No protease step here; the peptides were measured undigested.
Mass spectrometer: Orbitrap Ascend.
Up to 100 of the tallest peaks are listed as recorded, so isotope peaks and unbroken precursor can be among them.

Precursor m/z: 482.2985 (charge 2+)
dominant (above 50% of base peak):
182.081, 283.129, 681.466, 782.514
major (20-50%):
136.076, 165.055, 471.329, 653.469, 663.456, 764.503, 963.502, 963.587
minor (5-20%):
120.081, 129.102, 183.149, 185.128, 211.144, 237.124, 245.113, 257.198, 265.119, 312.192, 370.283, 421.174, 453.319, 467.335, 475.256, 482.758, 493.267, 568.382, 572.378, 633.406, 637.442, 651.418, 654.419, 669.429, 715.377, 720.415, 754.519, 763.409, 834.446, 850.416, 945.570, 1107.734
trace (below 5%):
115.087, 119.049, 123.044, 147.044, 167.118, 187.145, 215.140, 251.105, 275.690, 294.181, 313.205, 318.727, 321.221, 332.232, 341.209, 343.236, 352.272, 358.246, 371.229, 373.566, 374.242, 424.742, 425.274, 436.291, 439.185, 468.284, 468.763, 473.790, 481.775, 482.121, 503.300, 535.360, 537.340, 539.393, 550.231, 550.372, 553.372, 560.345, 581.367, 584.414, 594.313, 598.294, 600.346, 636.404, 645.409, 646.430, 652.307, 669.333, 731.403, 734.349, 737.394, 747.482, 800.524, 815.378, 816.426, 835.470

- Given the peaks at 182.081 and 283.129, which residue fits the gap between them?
  Observed difference: 101.048. Matching residue: threonine (T). Residue mass: 101.048.

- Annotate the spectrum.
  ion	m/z
y1	182.081
y2	283.129
y4	493.267
y5	594.313
b2	257.198
b3	370.283
b4	471.329
b5	568.382
b6	681.466
b7	782.514
y2-H2O	265.119
y4-H2O	475.256
b3-H2O	352.272
b4-H2O	453.319
b5-H2O	550.372
b5-H2O²⁺	275.690
b6-H2O	663.456
b6-H2O²⁺	332.232
b7-H2O	764.503
a6	653.469
a7	754.519
p	963.587
internal-PI-CO	183.149
internal-LT-CO	187.145
internal-PI	211.144
internal-LT	215.140
internal-LTP-H2O	294.181
internal-LTP	312.192
internal-KLT	343.236
internal-LTPI	425.274
immonium Y	136.076

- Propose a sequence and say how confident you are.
  - KKLTPITY (confidence 99%)